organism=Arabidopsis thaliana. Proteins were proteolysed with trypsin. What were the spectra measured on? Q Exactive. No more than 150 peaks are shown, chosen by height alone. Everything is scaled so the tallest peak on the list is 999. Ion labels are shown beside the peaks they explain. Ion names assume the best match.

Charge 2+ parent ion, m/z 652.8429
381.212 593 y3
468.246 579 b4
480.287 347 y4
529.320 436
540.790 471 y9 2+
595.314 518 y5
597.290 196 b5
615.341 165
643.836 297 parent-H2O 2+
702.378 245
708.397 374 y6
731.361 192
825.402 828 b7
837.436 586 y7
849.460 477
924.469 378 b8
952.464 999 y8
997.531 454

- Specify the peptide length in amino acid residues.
  Its length is 11 residues.

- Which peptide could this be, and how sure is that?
  [-17.0265]-QIKDELDVFSK
P(correct): 99%

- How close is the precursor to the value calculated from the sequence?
  Taking 652.8403 as the calculated m/z, the error equals +4.0 ppm.

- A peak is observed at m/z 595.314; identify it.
  Assignment for m/z 595.314: y5, i.e. the last 5 residues (DVFSK), charge 1+.

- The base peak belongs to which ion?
  At m/z 952.464 the ion is y8, which denotes the last 8 residues (DELDVFSK), charge 1+.

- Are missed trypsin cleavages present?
  The enzyme failed to cut after K3, giving a count of 1.